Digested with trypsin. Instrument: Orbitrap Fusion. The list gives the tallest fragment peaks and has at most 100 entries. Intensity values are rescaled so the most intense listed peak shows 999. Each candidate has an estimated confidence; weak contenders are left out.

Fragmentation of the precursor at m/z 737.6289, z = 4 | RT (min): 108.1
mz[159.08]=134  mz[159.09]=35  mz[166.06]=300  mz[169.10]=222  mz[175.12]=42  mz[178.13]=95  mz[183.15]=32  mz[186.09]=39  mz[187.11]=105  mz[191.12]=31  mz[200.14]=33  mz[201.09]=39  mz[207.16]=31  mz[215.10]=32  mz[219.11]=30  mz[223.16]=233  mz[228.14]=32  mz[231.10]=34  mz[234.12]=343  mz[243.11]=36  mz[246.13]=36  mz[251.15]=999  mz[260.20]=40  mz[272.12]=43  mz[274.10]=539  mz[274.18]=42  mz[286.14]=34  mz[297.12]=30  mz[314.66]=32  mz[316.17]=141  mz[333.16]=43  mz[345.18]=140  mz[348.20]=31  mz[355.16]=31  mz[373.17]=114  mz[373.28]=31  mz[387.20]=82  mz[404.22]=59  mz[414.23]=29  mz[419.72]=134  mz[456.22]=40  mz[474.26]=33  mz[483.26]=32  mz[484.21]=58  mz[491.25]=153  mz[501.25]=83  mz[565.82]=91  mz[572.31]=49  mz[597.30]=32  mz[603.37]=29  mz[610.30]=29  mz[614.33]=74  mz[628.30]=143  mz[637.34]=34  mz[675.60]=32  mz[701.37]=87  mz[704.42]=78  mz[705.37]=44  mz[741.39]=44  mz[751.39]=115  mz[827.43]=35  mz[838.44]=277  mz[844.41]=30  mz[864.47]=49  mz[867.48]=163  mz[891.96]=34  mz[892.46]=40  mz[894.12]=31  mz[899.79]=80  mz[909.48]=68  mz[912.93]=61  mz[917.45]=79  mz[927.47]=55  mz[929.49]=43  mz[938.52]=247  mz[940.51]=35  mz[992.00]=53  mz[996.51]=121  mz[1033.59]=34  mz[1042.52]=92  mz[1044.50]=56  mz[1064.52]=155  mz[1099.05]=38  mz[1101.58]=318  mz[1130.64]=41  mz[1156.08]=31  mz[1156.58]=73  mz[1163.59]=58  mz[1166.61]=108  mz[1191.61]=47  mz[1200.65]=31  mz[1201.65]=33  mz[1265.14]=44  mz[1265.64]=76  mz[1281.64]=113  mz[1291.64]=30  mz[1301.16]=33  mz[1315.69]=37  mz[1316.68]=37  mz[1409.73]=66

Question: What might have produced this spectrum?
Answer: LHPAFANLTEAEMIKDGLSAPLHSGAEK
Estimated probability: 0.99

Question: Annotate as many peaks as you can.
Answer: b_2 = 251.15 | y_8 = 838.44 | a_2 = 223.16 | int. PA = 169.10 | y_5 = 491.25 | y_6 = 628.30 | int. PAF = 316.17 | int. SA = 159.08 | y_8^2+ = 419.72 | y_10 = 996.51 | b_7 = 751.39 | int. DGLS = 373.17 | y_13 = 1281.64 | y_12 = 1166.61 | y_20^2+ = 1042.52 | int. PAFAN = 501.25 | int. PAFA = 387.20 | y_26^3+ = 899.79 | y_24^2+ 13C = 1265.64 | int. PAFANL = 614.33 | y_22^2+ 13C = 1156.58 | y_9 = 909.48 | y_14 = 1409.73 | y_4 = 404.22 | y_18^2+ = 927.47 | y_19^2+ = 992.00 | b_8 = 864.47 | y_23^2+ = 1191.61 | y_7 = 741.39 | y_14^2+ = 705.37 | y_24^2+ = 1265.14 | int. FAN = 333.16 | y_9-NH3 = 892.46 | int. AN = 186.09 | int. EA = 201.09 | y_21^2+ = 1099.05 | y_5^2+ = 246.13 | y_16^2+ = 827.43 | int. TE = 231.10 | int. DGL = 286.14 | b_6 = 637.34 | y_17^2+ = 891.96 | int. NL-CO = 200.14 | b_25^2+ = 1301.16 | b_9-H2O^2+ = 474.26 | int. NL = 228.14 | b_9^2+ = 483.26 | y_6^2+ = 314.66 | int. AF-CO = 191.12 | b_3 = 348.20 | y_22^2+ = 1156.08 | int. AF = 219.11 | y_25-H2O^2+ = 1291.64 | y_6-H2O = 610.30 | int. IKDG = 414.23